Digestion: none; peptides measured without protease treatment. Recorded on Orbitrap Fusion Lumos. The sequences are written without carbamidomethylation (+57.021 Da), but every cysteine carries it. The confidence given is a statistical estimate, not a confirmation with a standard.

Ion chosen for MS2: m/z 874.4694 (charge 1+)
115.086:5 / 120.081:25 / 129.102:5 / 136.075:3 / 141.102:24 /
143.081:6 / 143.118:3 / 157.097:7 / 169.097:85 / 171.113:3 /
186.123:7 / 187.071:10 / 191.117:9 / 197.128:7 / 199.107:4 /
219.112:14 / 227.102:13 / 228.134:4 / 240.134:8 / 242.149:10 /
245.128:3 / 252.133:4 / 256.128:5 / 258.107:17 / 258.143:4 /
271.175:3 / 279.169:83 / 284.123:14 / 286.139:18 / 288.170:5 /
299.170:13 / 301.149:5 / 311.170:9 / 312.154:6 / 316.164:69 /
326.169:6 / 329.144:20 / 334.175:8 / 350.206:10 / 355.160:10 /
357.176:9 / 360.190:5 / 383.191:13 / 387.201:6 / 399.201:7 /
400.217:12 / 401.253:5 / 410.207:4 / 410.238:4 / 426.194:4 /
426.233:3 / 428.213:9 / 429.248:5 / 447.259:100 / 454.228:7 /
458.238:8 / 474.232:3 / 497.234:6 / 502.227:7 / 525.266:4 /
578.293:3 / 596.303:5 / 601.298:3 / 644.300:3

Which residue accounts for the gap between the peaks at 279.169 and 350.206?
The gap amounts to 71.037; the matching residue is alanine (A) at residue mass 71.037.

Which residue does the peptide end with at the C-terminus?
Leucine or isoleucine, L/I.

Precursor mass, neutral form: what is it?
Take the m/z, subtract 1.00728, multiply what remains by 1, and you get 873.462 Da.

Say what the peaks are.
ion	m/z
y4	447.259
y2	279.169
internal-PAF	316.164
immonium F	120.081
internal-VGE	286.139
internal-GEP	284.123
b4	299.170
internal-VGEP	383.191
a5	400.217
b3	242.149
y3	350.206
internal-GEPA	355.160
b5	428.213
internal-AVGE	357.176
b2	143.081
a2	115.086
b7	596.303
y4-H2O	429.248
internal-AVG	228.134
b6	525.266
a4	271.175
b7-H2O	578.293

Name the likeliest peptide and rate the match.
AAVGEPAFL
Posterior probability: 99%
Other candidates: none in contention

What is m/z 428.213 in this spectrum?
The m/z 428.213 peak is b5, meaning the first 5 residues (AAVGE), charge 1+.

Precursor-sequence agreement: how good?
The calculated m/z is 874.4669, so the error is +2.9 ppm.

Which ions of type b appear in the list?
b2, b3, b4, b5, b6 and b7.